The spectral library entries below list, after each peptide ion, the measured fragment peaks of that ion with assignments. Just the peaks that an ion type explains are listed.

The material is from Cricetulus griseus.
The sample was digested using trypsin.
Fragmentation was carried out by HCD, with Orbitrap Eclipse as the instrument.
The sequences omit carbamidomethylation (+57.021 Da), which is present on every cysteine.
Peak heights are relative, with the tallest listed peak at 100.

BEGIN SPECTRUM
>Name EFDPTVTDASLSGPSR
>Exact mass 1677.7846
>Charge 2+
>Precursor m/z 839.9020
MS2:
171.11 | 6 internal PT-CO
175.12 | 6 y1
181.10 | 8 internal PT-H2O
199.11 | 8 internal PT
249.12 | 11 a2
259.11 | 13 b2-H2O
280.17 | 8 internal PTV-H2O
296.12 | 8 internal DPT-H2O
298.18 | 5 internal PTV
314.14 | 5 internal DPT
359.20 | 4 y3
374.14 | 10 b3-H2O
392.15 | 4 b3
416.23 | 11 y4
503.26 | 14 y5
514.25 | 5 internal PTVTD
572.24 | 9 b5-H2O
616.34 | 8 y6
635.33 | 5 y13-H2O^2
644.33 | 33 y13^2
671.30 | 8 b6-H2O
689.32 | 8 b6
703.37 | 16 y7
774.41 | 22 y8
889.44 | 27 y9
972.48 | 3 y10-H2O
990.49 | 100 y10
1089.55 | 26 y11
1190.60 | 14 y12
1287.65 | 41 y13
1402.68 | 12 y14
END SPECTRUM
How sure: 99%

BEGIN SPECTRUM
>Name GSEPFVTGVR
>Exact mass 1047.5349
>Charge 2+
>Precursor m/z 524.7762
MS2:
102.06 | 18 immonium E
117.07 | 3 a2
120.08 | 10 immonium F
127.05 | 15 b2-H2O
145.06 | 7 b2
175.12 | 11 y1
201.12 | 6 internal VT
217.13 | 15 internal PF-CO
227.10 | 5 internal EP
245.13 | 15 internal PF
256.09 | 19 b3-H2O
331.21 | 11 y3
344.20 | 5 internal PFV
388.23 | 85 y7^2
432.26 | 37 y4
515.77 | 3 parent-H2O^2
531.33 | 36 y5
678.39 | 29 y6
775.45 | 100 y7
886.48 | 3 y8-H2O
904.49 | 4 y8
END SPECTRUM
How sure: 99%

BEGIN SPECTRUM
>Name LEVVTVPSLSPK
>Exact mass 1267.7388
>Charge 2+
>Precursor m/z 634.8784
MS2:
129.10 | 20 y1-H2O
130.09 | 6 y1-NH3
147.11 | 14 y1
171.15 | 12 internal VV-CO
173.13 | 15 internal VT-CO
199.14 | 7 internal VV
201.12 | 20 internal VT
215.14 | 43 a2
229.12 | 9 internal EV
243.13 | 100 b2
244.17 | 10 y2
331.20 | 9 y3
342.20 | 40 b3
524.31 | 9 b5-H2O
628.37 | 65 y6
727.44 | 18 y7
828.48 | 67 y8
927.55 | 49 y9
1026.62 | 34 y10
END SPECTRUM
How sure: 99%

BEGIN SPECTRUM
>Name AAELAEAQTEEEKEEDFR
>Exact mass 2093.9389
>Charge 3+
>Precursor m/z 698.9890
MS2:
175.12 | 10 y1
201.09 | 18 internal AE
272.12 | 48 b3
314.17 | 11 internal AEL
322.19 | 65 y2
385.21 | 14 b4
656.29 | 14 y10^2
695.30 | 9 y5
711.81 | 11 y11-NH3^2
720.32 | 12 y11^2
755.84 | 48 y12^2
811.36 | 18 y13-H2O^2
820.36 | 49 y13^2
823.40 | 9 y6
855.88 | 100 y14^2
912.42 | 39 y15^2
976.94 | 17 y16^2
977.44 | 22 y16^2 M+1
1081.48 | 11 y8
1210.52 | 13 y9
1311.57 | 21 y10
END SPECTRUM
How sure: 99%